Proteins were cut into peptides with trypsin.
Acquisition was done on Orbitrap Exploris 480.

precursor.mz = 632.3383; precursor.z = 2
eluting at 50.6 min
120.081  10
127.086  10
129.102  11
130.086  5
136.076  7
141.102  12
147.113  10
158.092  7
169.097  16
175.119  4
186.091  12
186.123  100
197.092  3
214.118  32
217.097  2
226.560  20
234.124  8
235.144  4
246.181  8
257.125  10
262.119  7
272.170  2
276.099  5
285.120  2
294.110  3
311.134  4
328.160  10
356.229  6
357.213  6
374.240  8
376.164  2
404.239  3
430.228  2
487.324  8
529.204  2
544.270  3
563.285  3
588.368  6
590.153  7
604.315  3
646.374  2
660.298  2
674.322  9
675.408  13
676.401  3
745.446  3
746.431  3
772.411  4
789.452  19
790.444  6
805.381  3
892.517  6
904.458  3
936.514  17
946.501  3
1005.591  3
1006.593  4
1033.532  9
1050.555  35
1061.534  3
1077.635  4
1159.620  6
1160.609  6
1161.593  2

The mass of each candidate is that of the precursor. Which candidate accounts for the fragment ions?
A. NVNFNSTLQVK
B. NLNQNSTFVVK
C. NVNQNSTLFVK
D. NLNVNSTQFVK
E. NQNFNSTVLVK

Option: A; peptide: NVNFNSTLQVK. How many b and y ions does each candidate match? 11 for A, 2 for B, 6 for C, 2 for D and 2 for E.

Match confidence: 99%
Explained peaks: 120.08 = imm(F), 129.10 = y1-18, 130.09 = y1-17, 147.11 = y1, 186.12 = a2, 197.09 = b2-17, 214.12 = b2, 234.12 = NF-28 internal, 246.18 = y2, 262.12 = NF internal, 311.13 = b3-17, 328.16 = b3, 356.23 = y3-18, 357.21 = y3-17, 374.24 = y3, 376.16 = NFN internal, 430.23 = STLQ internal, 487.32 = y4, 588.37 = y5, 675.41 = y6, 772.41 = y7-17, 789.45 = y7, 936.51 = y8, 1033.53 = y9-17, 1050.56 = y9